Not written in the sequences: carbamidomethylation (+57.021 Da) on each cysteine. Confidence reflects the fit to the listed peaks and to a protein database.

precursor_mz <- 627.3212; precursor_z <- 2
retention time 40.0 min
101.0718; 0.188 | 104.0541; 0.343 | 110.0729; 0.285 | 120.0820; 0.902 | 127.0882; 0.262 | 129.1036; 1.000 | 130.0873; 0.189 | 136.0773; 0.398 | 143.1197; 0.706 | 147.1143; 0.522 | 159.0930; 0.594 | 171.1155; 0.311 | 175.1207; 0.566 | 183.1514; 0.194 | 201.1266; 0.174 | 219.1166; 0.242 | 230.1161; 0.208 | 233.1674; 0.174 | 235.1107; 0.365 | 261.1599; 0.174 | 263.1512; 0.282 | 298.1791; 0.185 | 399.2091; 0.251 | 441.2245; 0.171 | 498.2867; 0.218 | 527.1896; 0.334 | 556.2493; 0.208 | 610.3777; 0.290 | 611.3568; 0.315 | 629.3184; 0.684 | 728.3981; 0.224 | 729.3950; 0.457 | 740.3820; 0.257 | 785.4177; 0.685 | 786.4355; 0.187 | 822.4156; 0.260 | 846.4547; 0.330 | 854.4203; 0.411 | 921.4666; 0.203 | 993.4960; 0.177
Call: GITQNALDYMK
Posterior probability: 0.99
Modified residues: none; Monoisotopic mass: 1252.6122 Da; Matched intensity: 34%; Bonds covered: 6 of 10; Protein match: E3 ubiquitin-protein ligase UBR4 (UBR4, Q5T4S7); Position in protein: 4686-4696; Observed mass: 1252.628 Da; Order taken from the database: G1-I2, T3-Q4, A6-L7, Y9-M10
Assignments: 129.1036 y1-H2O, 143.1197 a2, 147.1143 y1, 854.4203 y7, 136.0773 imm(Y), 104.0541 imm(M), 171.1155 b2, 740.3820 y6, 556.2493 y4, 130.0873 y1-NH3, 101.0718 imm(Q), 441.2245 y3

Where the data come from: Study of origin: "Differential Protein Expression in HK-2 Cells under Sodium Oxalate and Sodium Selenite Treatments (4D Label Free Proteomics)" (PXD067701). Derived from Homo sapiens. Conditions of this sample: strain: HK-2; material: cells. The protease here was trypsin. Peptides were fragmented with HCD and the spectra were recorded on Q Exactive.